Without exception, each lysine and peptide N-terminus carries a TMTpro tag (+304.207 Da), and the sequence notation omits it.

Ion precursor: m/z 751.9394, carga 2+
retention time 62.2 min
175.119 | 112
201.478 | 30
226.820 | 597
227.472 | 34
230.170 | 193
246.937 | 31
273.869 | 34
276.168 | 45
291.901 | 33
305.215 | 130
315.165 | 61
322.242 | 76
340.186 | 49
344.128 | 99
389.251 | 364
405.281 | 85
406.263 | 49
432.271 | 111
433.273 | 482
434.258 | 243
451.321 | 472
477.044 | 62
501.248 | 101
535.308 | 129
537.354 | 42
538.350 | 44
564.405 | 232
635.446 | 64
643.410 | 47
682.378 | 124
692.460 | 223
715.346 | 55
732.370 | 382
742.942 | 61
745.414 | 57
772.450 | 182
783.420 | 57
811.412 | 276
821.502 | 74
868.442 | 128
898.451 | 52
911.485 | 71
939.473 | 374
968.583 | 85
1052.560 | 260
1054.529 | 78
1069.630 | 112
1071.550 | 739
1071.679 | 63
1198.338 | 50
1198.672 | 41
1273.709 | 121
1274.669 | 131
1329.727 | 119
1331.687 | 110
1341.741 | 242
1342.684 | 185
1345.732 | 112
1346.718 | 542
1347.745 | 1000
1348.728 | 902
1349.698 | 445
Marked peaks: y1 at 451.321; y2 at 564.405; y3 at 635.446; y4 at 692.460; y5 at 821.502; y6 at 968.583; y7 at 1069.630; b1 at 434.258; b2 at 535.308; b3 at 682.378; b4 at 811.412; b5 at 868.442; b6 at 939.473; b7 at 1052.560; a1 at 406.263; a4 at 783.420; a6 at 911.485; prec-H2O 2+ at 742.942; intact tag at 305.215
Peptide: ETFEGALK - confident, 99%
Formula: C56[13C]14H113N11[15N]4O20
Measured neutral mass: 1501.864 Da
Order not shown by the fragments: none
Probably co-isolated: QPLEPMDITR (2+), giving y1 at 175.119; y2 at 276.168; y3 at 389.251; b3 at 643.410; y6 at 732.370; b4 at 772.450; y9 at 1071.550

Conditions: Enzyme used for proteolysis: trypsin. Instrument | Orbitrap Fusion Lumos.